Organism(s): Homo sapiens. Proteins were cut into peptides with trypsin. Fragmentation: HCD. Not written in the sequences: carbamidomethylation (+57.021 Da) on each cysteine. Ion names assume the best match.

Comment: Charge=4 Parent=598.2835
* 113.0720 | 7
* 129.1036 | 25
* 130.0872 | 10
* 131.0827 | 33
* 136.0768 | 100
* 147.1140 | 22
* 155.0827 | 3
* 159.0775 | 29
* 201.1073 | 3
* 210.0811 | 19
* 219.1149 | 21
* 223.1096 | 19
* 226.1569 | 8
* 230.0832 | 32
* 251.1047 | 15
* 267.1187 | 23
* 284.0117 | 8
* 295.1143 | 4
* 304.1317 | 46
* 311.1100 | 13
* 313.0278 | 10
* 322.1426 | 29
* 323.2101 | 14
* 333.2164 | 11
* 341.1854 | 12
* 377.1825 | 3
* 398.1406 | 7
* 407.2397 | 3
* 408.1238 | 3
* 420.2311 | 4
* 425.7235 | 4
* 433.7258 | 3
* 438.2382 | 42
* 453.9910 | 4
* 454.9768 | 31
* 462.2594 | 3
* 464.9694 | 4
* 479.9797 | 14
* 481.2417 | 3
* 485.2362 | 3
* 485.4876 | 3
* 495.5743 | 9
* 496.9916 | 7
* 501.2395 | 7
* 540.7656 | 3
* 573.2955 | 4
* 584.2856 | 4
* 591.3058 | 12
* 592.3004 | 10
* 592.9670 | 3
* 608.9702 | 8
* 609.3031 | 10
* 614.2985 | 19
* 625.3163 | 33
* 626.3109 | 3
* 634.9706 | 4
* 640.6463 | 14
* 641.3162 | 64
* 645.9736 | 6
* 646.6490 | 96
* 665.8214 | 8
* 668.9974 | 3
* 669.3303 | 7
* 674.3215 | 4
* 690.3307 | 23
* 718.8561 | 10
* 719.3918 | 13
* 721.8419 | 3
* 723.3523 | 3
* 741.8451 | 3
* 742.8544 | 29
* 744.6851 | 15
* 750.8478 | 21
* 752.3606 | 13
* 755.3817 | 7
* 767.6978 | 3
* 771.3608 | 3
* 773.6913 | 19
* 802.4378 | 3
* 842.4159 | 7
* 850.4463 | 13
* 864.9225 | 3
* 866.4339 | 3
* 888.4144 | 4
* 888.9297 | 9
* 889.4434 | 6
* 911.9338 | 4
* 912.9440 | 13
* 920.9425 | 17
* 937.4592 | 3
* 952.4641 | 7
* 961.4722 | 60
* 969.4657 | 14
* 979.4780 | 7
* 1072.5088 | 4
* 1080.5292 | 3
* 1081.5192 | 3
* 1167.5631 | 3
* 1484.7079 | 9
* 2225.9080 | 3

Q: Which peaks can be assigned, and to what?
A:
| m/z | ion |
|---|---|
| 136.0768 | immonium Y |
| 641.3162 | y17^3 |
| 961.4722 | y17^2 |
| 304.1317 | b3-18 |
| 438.2382 | int. PPKD |
| 131.0827 | a2 |
| 322.1426 | b3 |
| 742.8544 | y13^2 |
| 159.0775 | b2 |
| 129.1036 | y1-18 |
| 690.3307 | y18^3 |
| 147.1140 | y1 |
| 773.6913 | y20^3 |
| 223.1096 | int. SY-28 |
| 744.6851 | y19^3 |
| 251.1047 | int. SY |
| 323.2101 | int. PPK |
| 850.4463 | y7 |
| 311.1100 | int. YM[+15.9949] |
| 912.9440 | y16^2 |
| 719.3918 | y6 |
| 341.1854 | int. PKD |
| 591.3058 | y5 |
| 333.2164 | y3 |
| 130.0872 | y1-17 |
| 609.3031 | y16^3 13C |
| 495.5743 | y13^3 |
| 1484.7079 | y13 |
| 226.1569 | int. PK |
| 608.9702 | y16^3 |
| 665.8214 | y11^2 |
| 842.4159 | b8-64 |
| 952.4641 | y17-18^2 |
| 398.1406 | int. SYM[+15.9949] |
| 979.4780 | y8 |
| 425.7235 | y7^2 |
| 573.2955 | y5-18 |
| 584.2856 | y10^2 |
| 540.7656 | y9^2 |
| 1167.5631 | y10 |
| 1080.5292 | y9 |
| 462.2594 | y4 |
| 481.2417 | y8-18^2 |
| 155.0827 | int. PG |

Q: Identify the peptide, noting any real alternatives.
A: ASYM[+15.9949]PPKDPGYSTEMKEESVK [0.99]

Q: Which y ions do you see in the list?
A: y1, y3, y4, y5, y6, y7, y8, y9, y10, y11, y13, y16, y17, y18, y19 and y20.